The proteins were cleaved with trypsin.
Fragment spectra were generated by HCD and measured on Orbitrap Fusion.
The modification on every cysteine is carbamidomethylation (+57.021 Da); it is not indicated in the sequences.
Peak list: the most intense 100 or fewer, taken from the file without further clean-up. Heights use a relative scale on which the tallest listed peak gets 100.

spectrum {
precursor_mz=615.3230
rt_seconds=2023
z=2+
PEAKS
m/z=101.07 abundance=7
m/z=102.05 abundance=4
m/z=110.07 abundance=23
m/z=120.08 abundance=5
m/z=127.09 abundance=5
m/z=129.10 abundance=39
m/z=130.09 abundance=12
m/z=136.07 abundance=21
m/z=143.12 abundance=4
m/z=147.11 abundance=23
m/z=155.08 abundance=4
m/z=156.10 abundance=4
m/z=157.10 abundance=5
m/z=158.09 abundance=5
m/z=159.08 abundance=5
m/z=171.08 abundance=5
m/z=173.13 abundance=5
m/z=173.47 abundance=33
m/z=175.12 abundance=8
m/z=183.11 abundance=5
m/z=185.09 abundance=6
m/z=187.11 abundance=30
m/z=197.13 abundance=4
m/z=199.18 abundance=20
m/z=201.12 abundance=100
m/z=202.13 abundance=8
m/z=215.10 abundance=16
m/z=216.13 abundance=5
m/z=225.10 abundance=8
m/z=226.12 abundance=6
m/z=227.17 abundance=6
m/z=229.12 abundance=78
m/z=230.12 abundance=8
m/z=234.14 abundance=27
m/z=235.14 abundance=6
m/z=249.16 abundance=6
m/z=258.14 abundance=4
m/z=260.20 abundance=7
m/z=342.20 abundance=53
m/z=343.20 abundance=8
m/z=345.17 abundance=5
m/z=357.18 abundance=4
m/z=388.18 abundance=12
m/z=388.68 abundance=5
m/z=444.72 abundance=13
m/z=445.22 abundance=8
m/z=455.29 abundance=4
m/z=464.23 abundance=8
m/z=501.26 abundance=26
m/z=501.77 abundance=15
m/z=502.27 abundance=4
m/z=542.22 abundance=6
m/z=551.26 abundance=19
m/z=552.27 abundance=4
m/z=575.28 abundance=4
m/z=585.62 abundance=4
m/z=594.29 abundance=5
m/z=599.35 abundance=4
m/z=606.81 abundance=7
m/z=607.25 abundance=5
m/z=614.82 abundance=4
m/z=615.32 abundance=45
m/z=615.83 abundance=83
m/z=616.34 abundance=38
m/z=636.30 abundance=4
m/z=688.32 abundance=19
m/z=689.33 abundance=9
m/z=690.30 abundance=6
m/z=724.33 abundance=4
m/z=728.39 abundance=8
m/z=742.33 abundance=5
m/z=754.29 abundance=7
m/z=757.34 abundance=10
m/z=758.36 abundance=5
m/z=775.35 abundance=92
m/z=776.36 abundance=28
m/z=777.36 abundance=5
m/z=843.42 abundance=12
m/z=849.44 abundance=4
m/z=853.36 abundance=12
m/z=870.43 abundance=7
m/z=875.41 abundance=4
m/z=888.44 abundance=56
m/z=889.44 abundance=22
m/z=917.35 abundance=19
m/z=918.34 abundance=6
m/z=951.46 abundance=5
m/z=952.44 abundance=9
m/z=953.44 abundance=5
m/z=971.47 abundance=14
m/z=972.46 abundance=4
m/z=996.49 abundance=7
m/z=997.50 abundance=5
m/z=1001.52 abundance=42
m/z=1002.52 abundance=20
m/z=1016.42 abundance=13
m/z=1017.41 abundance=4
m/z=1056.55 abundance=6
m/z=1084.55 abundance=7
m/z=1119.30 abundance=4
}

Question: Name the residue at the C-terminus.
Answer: That is lysine (K).

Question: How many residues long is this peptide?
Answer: Peptide length = 11 residues.

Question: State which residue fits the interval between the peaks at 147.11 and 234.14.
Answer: The step is 87.03; serine (S) has residue mass 87.03 and matches it.

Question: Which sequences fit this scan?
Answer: DILISHSTESK (prob. 99%)

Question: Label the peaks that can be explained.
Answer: 201.12 a2; 775.35 y7; 229.12 b2; 888.44 y8; 342.20 b3; 615.32 parent++; 1001.52 y9; 129.10 y1-H2O; 776.36 y7 isotope; 234.14 y2; 501.26 y9++; 147.11 y1; 110.07 imm. H; 889.44 y8 isotope; 199.18 internal IL-CO; 1002.52 y9 isotope; 551.26 y5; 688.32 y6; 501.77 y9++ isotope; 444.72 y8++; 130.09 y1-NH3; 388.18 y7++; 757.34 y7-H2O; 689.33 y6 isotope; 464.23 y4; 202.13 a2 isotope; 225.10 internal SH; 343.20 b3 isotope; 230.12 b2 isotope; 445.22 y8++ isotope; 606.81 parent-NH3++; 870.43 y8-H2O; 996.49 b9; 227.17 internal IL; 235.14 y2 isotope; 777.36 y7 2nd isotope; 216.13 y2-H2O; 997.50 b9 isotope; 388.68 y7++ isotope; 345.17 y3-H2O; 552.27 y5 isotope; 102.05 imm. E; 455.29 b4; 849.44 b8-H2O; 502.27 y9++ 2nd isotope